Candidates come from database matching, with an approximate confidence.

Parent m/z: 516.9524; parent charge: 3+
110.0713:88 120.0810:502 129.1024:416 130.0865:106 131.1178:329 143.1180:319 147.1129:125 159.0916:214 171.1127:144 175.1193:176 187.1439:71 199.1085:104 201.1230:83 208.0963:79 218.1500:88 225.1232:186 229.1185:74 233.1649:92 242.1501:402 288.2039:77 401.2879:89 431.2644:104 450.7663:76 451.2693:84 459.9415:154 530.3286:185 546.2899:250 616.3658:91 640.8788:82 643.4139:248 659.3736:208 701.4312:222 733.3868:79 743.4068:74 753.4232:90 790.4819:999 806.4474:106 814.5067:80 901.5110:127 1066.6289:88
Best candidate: TKDLVWFLDAAAAK
Assignment confidence: very likely, 90%
Formula: C73H113N17O20
Monoisotopic mass: 1547.8348 Da
Matched intensity: 32%
Bonds covered: 6 of 13
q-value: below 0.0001
Source protein: 6-phosphogluconolactonase (pgl, A0ABY0U8Q4)
Position in protein: 221-234
Precursor neutral mass: 1547.835 Da
Fragment matches: 120.0810 imm(F), 129.1024 y1-H2O, 130.0865 y1-NH3, 147.1129 y1, 159.0916 imm(W), 201.1230 y2-NH3, 218.1500 y2, 431.2644 y5, 546.2899 y6, 659.3736 y7, 743.4068 b6, 806.4474 y8

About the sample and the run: Species: Maribacter sp. MAR_2009_72. The protease used was trypsin. Fragmentation was carried out by HCD, with Q Exactive HF as the instrument.